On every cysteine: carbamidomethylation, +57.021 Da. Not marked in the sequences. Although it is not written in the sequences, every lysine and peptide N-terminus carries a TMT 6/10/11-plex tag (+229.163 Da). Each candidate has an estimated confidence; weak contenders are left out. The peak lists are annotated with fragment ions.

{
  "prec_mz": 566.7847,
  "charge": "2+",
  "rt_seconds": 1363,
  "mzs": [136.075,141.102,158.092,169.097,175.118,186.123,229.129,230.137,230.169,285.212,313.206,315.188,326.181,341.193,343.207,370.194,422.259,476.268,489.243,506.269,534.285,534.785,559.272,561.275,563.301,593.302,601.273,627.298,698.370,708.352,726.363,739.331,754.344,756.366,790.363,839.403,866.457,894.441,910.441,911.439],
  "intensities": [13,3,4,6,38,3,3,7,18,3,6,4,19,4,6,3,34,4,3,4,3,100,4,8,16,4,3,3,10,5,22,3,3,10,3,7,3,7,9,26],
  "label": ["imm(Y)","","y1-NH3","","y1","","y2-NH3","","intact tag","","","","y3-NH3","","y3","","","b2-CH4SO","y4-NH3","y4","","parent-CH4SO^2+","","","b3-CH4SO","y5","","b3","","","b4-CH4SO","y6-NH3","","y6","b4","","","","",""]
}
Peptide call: M(ox)YSYPAR (confidence 99%)
Elemental formula: C48[13C]4H78N11[15N]O14S; Monoisotopic mass: 1131.5586 Da; Error: -3.3 ppm; Bonds covered: 5 of 6; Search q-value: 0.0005; Protein match: Heterogeneous nuclear ribonucleoproteins C1/C2 (HNRNPC, P07910); Order not shown by the fragments: P5-A6

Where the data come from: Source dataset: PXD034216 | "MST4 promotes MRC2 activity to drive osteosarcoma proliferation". The sample was taken from Homo sapiens. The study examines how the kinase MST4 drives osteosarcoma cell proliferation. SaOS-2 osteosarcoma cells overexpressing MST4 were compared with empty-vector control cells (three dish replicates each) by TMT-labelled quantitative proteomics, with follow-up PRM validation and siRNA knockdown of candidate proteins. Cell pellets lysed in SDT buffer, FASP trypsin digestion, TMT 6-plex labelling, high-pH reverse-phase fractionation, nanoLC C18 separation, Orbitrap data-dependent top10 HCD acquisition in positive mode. The sample: strain: SaOS-2; material: osteosarcoma cells; tmt mix: MST4 overexpression and empty vector control, three replicates each. Digest: trypsin. Instrument and fragmentation method: Orbitrap Fusion, HCD.